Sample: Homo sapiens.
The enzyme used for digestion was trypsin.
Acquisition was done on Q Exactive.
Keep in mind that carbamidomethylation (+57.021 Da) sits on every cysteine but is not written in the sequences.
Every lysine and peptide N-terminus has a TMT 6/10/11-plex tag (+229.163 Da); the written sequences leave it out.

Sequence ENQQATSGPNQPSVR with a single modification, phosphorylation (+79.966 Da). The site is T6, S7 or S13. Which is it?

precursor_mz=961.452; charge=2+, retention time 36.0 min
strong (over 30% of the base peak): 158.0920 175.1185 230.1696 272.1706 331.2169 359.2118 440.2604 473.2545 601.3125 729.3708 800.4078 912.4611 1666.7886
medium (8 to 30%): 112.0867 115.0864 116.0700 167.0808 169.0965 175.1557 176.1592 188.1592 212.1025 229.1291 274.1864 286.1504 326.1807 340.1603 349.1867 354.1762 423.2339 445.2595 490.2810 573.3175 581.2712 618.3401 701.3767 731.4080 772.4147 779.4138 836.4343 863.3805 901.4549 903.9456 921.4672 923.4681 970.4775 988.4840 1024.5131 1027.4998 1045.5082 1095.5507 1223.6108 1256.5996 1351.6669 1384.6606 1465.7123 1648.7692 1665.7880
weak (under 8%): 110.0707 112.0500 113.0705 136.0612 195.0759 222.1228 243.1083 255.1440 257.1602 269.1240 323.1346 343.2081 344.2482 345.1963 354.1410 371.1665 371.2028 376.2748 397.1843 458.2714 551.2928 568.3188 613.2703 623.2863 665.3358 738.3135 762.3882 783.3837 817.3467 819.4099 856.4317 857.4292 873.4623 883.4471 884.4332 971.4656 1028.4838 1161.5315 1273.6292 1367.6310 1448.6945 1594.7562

Supporting ion data: b7 at 988.4840, b8 at 1045.5082 and b10 at 1256.5996. Fit: S13, not S7. The ion evidence from b6 at 901.4549, b7 at 988.4840 and b8 at 1045.5082 matches a modified S13 and not a modification on T6. The residue carrying it is S13: ENQQATSGPNQPS[Phospho]VR.

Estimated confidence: 99%
Ion assignments:
175.1185 y1
274.1864 y2
359.2118 b1
473.2545 b2
601.3125 b3
729.3708 b4
800.4078 b5
901.4549 b6
988.4840 b7
1045.5082 b8
1256.5996 b10
1384.6606 b11
158.0920 y1-NH3
257.1602 y2-NH3
343.2081 y3-H3PO4
440.2604 y4-H3PO4
568.3188 y5-H3PO4
779.4138 y7-H3PO4
836.4343 y8-H3PO4
923.4681 y9-H3PO4
1024.5131 y10-H3PO4
1095.5507 y11-H3PO4
1223.6108 y12-H3PO4
1351.6669 y13-H3PO4
1465.7123 y14-H3PO4
783.3837 b5-NH3
883.4471 b6-H2O
884.4332 b6-NH3
970.4775 b7-H2O
971.4656 b7-NH3
1027.4998 b8-H2O
1028.4838 b8-NH3
1367.6310 b11-NH3
331.2169 a1
445.2595 a2
573.3175 a3
701.3767 a4
772.4147 a5
873.4623 a6
912.4611 precursor-H3PO4^2
212.1025 int PN
243.1083 int NQ
269.1240 int GPN
340.1603 int PNQ
371.1665 int NQQ
397.1843 int GPNQ
112.0867 immonium R-NH3
230.1696 intact tag